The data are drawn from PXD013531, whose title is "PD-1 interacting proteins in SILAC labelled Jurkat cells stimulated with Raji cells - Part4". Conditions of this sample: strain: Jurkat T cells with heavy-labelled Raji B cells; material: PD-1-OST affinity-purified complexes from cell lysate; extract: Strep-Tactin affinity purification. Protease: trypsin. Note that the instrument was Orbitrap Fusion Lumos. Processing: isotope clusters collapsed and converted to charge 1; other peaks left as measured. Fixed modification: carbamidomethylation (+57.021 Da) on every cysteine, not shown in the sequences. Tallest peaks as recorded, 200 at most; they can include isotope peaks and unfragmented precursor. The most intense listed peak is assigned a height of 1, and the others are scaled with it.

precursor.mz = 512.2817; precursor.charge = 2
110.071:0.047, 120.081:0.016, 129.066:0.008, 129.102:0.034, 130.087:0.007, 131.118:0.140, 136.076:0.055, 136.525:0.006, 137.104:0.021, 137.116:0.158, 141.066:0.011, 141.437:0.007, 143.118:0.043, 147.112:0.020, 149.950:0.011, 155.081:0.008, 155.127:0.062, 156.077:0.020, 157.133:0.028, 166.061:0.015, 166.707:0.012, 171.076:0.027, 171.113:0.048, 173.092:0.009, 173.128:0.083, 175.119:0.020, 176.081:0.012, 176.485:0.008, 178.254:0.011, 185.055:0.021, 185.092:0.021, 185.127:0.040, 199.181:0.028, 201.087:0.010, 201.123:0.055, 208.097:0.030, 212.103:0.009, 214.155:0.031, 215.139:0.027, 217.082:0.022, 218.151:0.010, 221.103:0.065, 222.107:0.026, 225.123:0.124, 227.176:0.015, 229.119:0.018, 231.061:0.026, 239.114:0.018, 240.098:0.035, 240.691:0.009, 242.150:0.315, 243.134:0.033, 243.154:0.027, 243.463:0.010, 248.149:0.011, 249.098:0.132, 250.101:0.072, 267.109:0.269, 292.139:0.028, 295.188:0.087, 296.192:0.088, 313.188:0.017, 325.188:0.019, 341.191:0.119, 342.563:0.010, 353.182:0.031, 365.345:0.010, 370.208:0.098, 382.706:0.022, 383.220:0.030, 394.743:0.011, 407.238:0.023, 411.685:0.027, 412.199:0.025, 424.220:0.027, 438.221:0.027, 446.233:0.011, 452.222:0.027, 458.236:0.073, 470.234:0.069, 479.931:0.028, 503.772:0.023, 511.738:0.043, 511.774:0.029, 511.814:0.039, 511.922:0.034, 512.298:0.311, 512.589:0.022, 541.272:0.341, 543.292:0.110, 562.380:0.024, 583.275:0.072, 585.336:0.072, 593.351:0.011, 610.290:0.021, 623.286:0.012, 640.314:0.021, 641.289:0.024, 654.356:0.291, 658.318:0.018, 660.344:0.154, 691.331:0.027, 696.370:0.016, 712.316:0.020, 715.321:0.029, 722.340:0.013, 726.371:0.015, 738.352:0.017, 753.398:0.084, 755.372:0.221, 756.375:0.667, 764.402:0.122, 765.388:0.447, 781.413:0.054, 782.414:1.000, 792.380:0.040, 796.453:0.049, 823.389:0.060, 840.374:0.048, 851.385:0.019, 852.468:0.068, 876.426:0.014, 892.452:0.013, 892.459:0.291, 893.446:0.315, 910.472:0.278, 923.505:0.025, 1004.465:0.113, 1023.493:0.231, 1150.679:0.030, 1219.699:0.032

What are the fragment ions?
y1 +K[+8.0142] 155.13; y3 +GE 341.19; y4 +E 470.23; y5 +A 541.27; y6 +I 654.36; y7 +Q 782.41; y8 +Q 910.47; b2 +IQ 242.15; b3 +Q 370.21; y1-18 137.12; y4-18 452.22; y7-18 764.40; y7-17 765.39; y7-18^2 382.71; y8-18 892.46; y8-17 893.45; b2-17 225.12; b3-17 353.18; a2 214.16; precursor-17^2 503.77; int(IA-28) 157.13; int(AE-28) 173.09; int(IA) 185.13; int(AE) 201.09; int(QIA) 313.19; b2 M+1 243.15

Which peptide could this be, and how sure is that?
IQQIAEGEK[+8.0142]
Confidence in the match: high, 99%